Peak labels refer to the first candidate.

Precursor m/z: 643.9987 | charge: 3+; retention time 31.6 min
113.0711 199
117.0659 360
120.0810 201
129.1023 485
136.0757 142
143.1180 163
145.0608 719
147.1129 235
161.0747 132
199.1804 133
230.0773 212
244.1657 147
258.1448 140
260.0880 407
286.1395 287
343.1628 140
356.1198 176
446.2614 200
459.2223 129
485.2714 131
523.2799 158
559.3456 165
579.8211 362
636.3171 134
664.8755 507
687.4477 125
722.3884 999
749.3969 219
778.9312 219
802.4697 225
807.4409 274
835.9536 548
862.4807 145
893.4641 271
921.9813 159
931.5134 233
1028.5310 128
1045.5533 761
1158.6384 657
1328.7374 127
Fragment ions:
722.3884,y13^2
1045.5533,y9
145.0608,b2
1158.6384,y10
835.9536,y16^2
664.8755,y12^2
129.1023,y1-H2O
260.0880,b3
579.8211,y10^2
117.0659,a2
286.1395,int(GID)
807.4409,y15^2
893.4641,y17^2
147.1129,y1
931.5134,y8
802.4697,y7
778.9312,y14^2
230.0773,int(GDG)
446.2614,y4
356.1198,b5-H2O
559.3456,y5
921.9813,y18^2
523.2799,y9^2
258.1448,y2-H2O
343.1628,int(DGGI)
1028.5310,y9-NH3
1328.7374,y12
687.4477,y6
Sequence: SGDGGIDGIINEDKLGLEK
ID confidence: 0.99
Calculated mass: 1928.9691 Da; Mass error: +2.7 ppm; Share of listed intensity explained: 83%; Bond coverage: 15 of 18; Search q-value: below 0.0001; Protein: Restriction endonuclease (Celly_2908, F0RC61); Position in protein: 187-205; Taxon: Cellulophaga lytica; Stretches of unproven order: G8-I9, G16-E18

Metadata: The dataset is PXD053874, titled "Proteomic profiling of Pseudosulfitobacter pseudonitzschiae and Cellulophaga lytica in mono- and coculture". Species listed for the study: Cellulophaga lytica and Pseudosulfitobacter pseudonitzschiae. The digestion used trypsin. For these measurements the instrument was Orbitrap Exploris 480 and fragmentation was done by HCD.